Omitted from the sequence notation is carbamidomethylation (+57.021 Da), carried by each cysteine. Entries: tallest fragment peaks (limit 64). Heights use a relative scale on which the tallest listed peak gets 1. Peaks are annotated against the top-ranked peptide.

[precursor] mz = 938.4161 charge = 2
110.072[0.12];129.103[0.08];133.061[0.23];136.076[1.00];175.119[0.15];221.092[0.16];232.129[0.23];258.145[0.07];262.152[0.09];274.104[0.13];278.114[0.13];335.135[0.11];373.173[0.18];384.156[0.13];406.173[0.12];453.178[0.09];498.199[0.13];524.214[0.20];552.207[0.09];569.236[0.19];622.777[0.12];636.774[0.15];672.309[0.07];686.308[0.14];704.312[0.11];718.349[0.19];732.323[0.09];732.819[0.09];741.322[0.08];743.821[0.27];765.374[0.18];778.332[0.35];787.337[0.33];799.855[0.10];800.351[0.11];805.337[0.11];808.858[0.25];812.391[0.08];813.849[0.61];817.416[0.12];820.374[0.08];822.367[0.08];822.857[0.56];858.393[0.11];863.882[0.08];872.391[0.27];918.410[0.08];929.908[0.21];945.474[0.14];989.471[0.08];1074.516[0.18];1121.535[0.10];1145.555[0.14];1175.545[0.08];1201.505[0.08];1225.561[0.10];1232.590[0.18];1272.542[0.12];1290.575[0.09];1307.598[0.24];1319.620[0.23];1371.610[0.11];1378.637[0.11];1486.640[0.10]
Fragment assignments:
ion	m/z
y1	133.061
y2	232.129
y8	812.391
y11	1121.535
y13	1307.598
y14	1378.637
b2	221.092
b3	384.156
b4	498.199
b5	569.236
b11	1201.505
b12	1272.542
b12++	636.774
b13	1371.610
b13++	686.308
b14	1486.640
b14++	743.821
b15++	787.337
b16++	822.857
b17++	872.391
y4-NH3	373.173
y13-NH3	1290.575
b5-NH3	552.207
b10-NH3++	524.214
b15-H2O++	778.332
b16-H2O++	813.849
b17-NH3++	863.882
parent-NH3++	929.908
internal SAV	258.145
internal DSA	274.104
internal YN	278.114
internal GYN	335.135
internal GYNA	406.173
imm H	110.072
imm Y	136.076
Putative peptide: YGYNAGEATHHAVDSAVN, probability 0.99
Formula: C80H114N24O29
Calculated monoisotopic mass: 1874.8184 Da
Explained intensity: 67%
From protein: Spartin (SPART, Q8N0X7)
Taxon: Homo sapiens
Precursor neutral mass: 1874.818 Da
Order not shown by the fragments: Y1-G2, G6-E7, A8-H10

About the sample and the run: The sample was taken from Homo sapiens. The sample: material: bladder tissue; method: LC-MS/MS, Q Exactive HF. Dissociation method: HCD.